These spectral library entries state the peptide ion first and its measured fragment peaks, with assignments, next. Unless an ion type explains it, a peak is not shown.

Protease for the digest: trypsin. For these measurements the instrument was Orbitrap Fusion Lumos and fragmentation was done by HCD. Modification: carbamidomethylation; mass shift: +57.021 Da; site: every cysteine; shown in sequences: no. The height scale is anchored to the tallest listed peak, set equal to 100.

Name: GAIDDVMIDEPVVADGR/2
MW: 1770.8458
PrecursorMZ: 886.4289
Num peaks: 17
175.119 22 y1+
232.141 55 y2+
242.151 15 b3+
330.131 15 internal-DDV
344.146 20 internal-IDD
357.178 15 b4+
418.206 20 y4+
472.206 14 b5+
517.274 11 y5+
571.274 22 b6+
702.315 11 b7+
713.396 61 y7+
842.437 41 y8+
957.466 100 y9+
1070.550 63 y10+
1201.591 79 y11+
1300.665 12 y12+
Confidence: 0.99

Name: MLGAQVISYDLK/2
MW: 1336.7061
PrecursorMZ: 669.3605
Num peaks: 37
101.071 11 imm. Q
104.053 17 imm. M
129.066 5 internal-GA
129.103 20 y1-H2O+
130.087 7 y1-NH3+
136.076 20 imm. Y
143.118 13 internal-LG-CO
147.113 15 y1+
171.113 8 internal-LG
173.129 4 internal-IS-CO
185.165 11 internal-VI-CO
200.140 4 internal-QV-CO
201.124 6 internal-IS
213.161 5 internal-VI
217.138 100 a2+
228.135 5 internal-QV
242.151 7 internal-LGA
245.133 22 b2+
257.126 10 internal-GAQ
260.198 17 y2+
302.155 25 b3+
345.197 5 a4+
356.195 10 internal-GAQV
366.131 8 internal-SYD
370.210 5 internal-LGAQ
373.192 5 b4+
375.225 8 y3+
479.216 6 internal-ISYD
538.290 9 y4+
600.320 4 b6+
625.322 26 y5+
738.406 27 y6+
837.474 21 y7+
948.506 8 y8-NH3+
965.533 9 y8+
1036.569 4 y9+
1093.592 33 y10+
Confidence: 0.99

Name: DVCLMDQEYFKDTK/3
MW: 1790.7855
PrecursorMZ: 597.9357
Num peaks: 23
120.081 37 imm. F
129.103 28 y1-H2O+
130.087 9 y1-NH3+
133.044 20 imm. C(cam)
136.076 32 imm. Y
147.113 21 y1+
187.108 100 a2+
215.103 16 b2+
246.128 31 internal-CL-CO
248.161 36 y2+
274.123 16 internal-CL
363.189 6 y3+
375.135 13 b3+
587.277 6 y9++
638.353 6 y5+
652.797 19 y10++
653.299 19 y10++ M+1
709.339 16 y11++
789.354 30 y12++
801.416 9 y6+
930.458 6 y7+
1173.543 10 y9+
1304.583 7 y10+
Confidence: 0.99

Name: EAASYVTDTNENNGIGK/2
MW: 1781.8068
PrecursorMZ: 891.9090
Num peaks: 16
129.102 98 y1-H2O+
130.087 25 y1-NH3+
136.076 67 imm. Y
147.113 47 y1+
173.092 27 a2+
183.077 23 b2-H2O+
201.087 35 b2+
204.135 48 y2+
341.146 31 b4-H2O+
374.242 26 y4+
504.210 30 b5-H2O+
602.327 25 y6+
946.462 44 y9+
1061.487 48 y10+
1162.536 100 y11+
1261.606 55 y12+
Confidence: 0.99

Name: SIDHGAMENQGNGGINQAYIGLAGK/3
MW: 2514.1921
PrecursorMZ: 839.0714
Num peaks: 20
129.103 91 y1-H2O+
130.087 23 y1-NH3+
136.076 83 imm. Y
147.113 56 y1+
173.129 100 a2+
201.124 92 b2+
204.135 53 y2+
275.173 70 y3+
284.199 32 internal-IGL
445.281 91 y5+
447.263 30 internal-YIGL
558.365 50 y6+
581.272 24 b6+
676.278 26 b14-NH3++
721.431 70 y7+
792.469 70 y8+
920.528 25 y9+
1034.573 97 y10+
1083.465 25 b10+
1261.698 36 y13+
Confidence: 0.99